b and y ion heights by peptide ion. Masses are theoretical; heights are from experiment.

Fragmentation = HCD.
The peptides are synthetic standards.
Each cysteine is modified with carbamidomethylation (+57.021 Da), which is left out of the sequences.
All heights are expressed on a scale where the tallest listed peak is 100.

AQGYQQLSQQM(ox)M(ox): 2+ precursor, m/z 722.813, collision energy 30
313.089 (100) = y2
166.053 (59) = y1
656.238 (47) = y5
441.147 (45) = y3
257.124 (41) = b3
200.103 (40) = b2
789.389 (31) = b7
548.246 (20) = b5
676.305 (19) = b6
769.322 (19) = y6
420.188 (15) = b4
876.421 (14) = b8

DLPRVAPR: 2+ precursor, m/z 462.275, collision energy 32
404.761 (100) = y7++
348.219 (15) = y6++
175.119 (7) = y1
442.277 (6) = y4
652.378 (6) = b6
229.118 (3) = b2
343.209 (3) = y3
581.341 (3) = b5
272.172 (2) = y2
482.272 (2) = b4
291.174 (1) = b5++
749.430 (1) = b7

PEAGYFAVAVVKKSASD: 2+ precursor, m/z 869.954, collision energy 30
227.103 (100) = b2
298.140 (77) = b3
904.510 (71) = y9
635.336 (65) = y6
507.241 (55) = y5
518.225 (55) = b5
734.404 (48) = y7
1221.684 (45) = y12
736.330 (42) = b7
1074.615 (42) = y11
355.161 (39) = b4
1003.578 (39) = y10
833.473 (32) = y8
835.398 (32) = b8
665.293 (29) = b6
756.906 (29) = y15++
906.436 (26) = b9
759.919 (23) = b15++
803.435 (19) = b16++
1005.504 (16) = b10
1512.806 (16) = y15
221.077 (13) = y2
724.401 (13) = b14++
821.428 (13) = y16++
1441.769 (13) = y14
502.293 (10) = y10++
680.885 (10) = b13++
379.146 (6) = y4
721.388 (6) = y14++
1104.572 (6) = b11
1384.747 (6) = y13
611.346 (3) = y12++
1360.762 (3) = b13

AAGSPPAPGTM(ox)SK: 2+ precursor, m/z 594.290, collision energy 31
451.226 (100) = y9++
901.445 (29) = y9
636.302 (20) = y6
804.392 (19) = y8
287.135 (8) = b4
143.081 (7) = b2
402.700 (6) = y8++
200.103 (5) = b3
707.339 (4) = y7
384.188 (2) = b5
552.278 (2) = b7
1045.498 (2) = y11
318.655 (1) = y6++

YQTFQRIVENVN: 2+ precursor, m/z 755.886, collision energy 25
640.325 (100) = b10++
1036.557 (71) = b8
689.859 (63) = b11++
292.129 (55) = b2
1165.600 (49) = b9
1219.643 (41) = y10
1279.643 (33) = b10
583.304 (27) = b9++
937.489 (26) = b7
393.177 (11) = b3
518.782 (11) = b8++
232.129 (10) = y2
475.215 (10) = y4
824.405 (10) = b6
1118.595 (9) = y9
346.172 (8) = y3
971.527 (8) = y8
574.283 (7) = y5
843.468 (6) = y7
469.248 (5) = b7++
133.061 (4) = y1
412.706 (3) = b6++
668.304 (3) = b5
540.245 (2) = b4
610.325 (2) = y10++
1378.711 (2) = b11

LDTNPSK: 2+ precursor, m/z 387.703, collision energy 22
661.315 (100) = y6
546.288 (80) = y5
229.118 (33) = b2
331.198 (28) = y3
445.241 (8) = y4
147.113 (4) = y1
234.145 (2) = y2
330.166 (2) = b3
444.209 (2) = b4

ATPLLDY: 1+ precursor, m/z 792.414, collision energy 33
620.329 (100) = y5
383.229 (39) = b4
410.192 (32) = y3
297.108 (28) = y2
270.145 (24) = b3
182.081 (14) = y1
496.313 (12) = b5
173.092 (8) = b2
523.276 (7) = y4

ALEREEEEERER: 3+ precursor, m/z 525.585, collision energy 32
295.156 (100) = y4++
359.678 (35) = y5++
986.443 (32) = b8
424.199 (29) = y6++
175.119 (27) = y1
857.400 (21) = b7
230.635 (18) = y3++
728.357 (18) = b6
700.818 (16) = b11++
488.720 (15) = y7++
185.128 (13) = b2
553.241 (11) = y8++
636.297 (11) = b10++
304.162 (7) = y2
599.315 (6) = b5
695.813 (6) = y10++
470.272 (3) = b4
1115.485 (3) = b9

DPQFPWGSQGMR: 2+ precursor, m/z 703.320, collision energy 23
918.425 (100) = y8
488.214 (41) = b4
341.146 (21) = b3
1065.493 (19) = y9
459.716 (9) = y8++
645.806 (8) = y11++
533.250 (7) = y9++
635.293 (7) = y6
821.372 (6) = y7
597.280 (3) = y10++
175.119 (2) = y1
213.087 (2) = b2
585.267 (2) = b5
771.346 (2) = b6
1193.552 (2) = y10